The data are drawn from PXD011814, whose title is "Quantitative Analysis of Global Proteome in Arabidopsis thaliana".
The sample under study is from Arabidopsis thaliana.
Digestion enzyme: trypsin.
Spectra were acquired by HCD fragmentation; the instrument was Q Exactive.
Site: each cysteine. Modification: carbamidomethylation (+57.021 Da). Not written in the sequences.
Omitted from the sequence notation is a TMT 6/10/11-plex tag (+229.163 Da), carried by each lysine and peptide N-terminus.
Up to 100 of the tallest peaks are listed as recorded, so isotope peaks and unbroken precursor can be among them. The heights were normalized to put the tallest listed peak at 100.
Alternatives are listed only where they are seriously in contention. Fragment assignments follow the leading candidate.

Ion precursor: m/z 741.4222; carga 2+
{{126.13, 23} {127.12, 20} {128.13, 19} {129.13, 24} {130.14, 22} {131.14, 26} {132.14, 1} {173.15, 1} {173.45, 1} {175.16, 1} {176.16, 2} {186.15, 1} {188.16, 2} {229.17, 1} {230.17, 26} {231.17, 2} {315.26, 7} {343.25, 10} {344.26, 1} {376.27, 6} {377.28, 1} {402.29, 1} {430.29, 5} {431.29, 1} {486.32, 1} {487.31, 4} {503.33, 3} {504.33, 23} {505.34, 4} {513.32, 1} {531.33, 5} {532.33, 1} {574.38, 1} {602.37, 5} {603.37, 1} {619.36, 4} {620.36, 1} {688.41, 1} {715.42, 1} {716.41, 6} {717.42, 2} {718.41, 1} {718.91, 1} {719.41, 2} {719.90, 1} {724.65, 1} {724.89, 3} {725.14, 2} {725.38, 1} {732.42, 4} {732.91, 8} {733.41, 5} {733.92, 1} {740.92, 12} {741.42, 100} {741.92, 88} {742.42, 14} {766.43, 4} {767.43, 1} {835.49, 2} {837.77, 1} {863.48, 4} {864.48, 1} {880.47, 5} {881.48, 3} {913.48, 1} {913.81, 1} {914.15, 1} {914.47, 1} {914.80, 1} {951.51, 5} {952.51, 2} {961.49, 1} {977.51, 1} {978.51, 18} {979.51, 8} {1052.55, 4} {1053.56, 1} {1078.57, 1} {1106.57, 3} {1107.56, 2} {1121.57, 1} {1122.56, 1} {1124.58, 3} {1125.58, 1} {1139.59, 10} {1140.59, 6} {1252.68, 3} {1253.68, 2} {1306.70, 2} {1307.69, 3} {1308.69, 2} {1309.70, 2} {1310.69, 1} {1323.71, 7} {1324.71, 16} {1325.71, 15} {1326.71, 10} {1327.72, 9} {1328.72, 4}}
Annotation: 376.27 y1, 504.33 y2, 619.36 y3, 766.43 y4, 880.47 y5, 951.51 y6, 1052.55 y7, 1139.59 y8, 343.25 b1, 430.29 b2, 531.33 b3, 602.37 b4, 716.41 b5, 863.48 b6, 978.51 b7, 1106.57 b8, 486.32 y2-H2O, 487.31 y2-NH3, 1121.57 y8-H2O, 1122.56 y8-NH3, 513.32 b3-H2O, 961.49 b7-NH3, 315.26 a1, 402.29 a2, 503.33 a3, 574.38 a4, 835.49 a6, 1078.57 a8, 732.42 p-H2O(2+), 732.91 p-NH3(2+), 741.42 p(2+), 230.17 intact tag, 126.13 reporter ion, 127.12 reporter ion, 128.13 reporter ion, 129.13 reporter ion, 130.14 reporter ion, 131.14 reporter ion, 132.14 reporter ion+i, 231.17 intact tag+i, 344.26 b1+i, 377.28 y1+i, 431.29 b2+i, 505.34 y2+i, 532.33 b3+i, 603.37 b4+i, 620.36 y3+i, 717.42 b5+i, 733.41 p-NH3(2+)+i, 733.92 p-NH3(2+)+2i, 741.92 p(2+)+i, 742.42 p(2+)+2i, 767.43 y4+i, 864.48 b6+i, 881.48 y5+i, 952.51 y6+i, 979.51 b7+i, 1053.56 y7+i, 1140.59 y8+i
Candidate peptides:
#1 LSTANFDQK 0.99
Modified residues: only the fixed ones
Formula: C60[13C]8H110N14[15N]2O20
Theoretical neutral mass: 1480.8291 Da
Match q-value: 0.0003
Residues whose order the peaks leave open: none